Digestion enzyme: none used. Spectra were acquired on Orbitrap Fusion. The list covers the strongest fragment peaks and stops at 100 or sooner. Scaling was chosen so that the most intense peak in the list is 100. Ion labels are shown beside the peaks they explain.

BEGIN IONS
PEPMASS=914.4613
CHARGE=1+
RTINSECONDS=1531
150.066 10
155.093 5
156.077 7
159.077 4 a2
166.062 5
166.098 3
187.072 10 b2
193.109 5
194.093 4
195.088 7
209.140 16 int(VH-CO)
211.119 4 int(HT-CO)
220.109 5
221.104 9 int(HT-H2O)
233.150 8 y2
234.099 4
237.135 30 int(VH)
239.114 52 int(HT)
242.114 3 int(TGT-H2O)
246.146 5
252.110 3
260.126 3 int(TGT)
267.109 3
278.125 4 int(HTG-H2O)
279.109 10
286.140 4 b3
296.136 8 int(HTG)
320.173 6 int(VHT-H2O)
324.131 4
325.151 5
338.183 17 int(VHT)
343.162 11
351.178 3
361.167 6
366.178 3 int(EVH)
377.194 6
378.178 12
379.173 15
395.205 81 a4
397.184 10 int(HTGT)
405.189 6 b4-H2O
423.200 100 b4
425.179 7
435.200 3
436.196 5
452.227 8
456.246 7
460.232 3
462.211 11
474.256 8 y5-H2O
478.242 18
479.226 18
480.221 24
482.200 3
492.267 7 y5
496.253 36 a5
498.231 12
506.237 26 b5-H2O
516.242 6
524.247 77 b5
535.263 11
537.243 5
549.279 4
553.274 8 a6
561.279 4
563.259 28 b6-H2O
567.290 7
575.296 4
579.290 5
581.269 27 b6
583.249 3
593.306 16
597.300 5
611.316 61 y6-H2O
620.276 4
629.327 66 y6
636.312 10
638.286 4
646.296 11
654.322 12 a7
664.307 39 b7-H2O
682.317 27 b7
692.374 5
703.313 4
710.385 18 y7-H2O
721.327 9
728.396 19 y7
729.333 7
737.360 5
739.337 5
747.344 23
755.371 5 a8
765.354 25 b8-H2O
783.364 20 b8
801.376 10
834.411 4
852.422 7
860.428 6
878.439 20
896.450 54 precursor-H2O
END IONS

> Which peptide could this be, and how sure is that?
GEVHTGTTI - confident, 99%

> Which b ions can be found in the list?
b2, b3, b4, b5, b6, b7 and b8.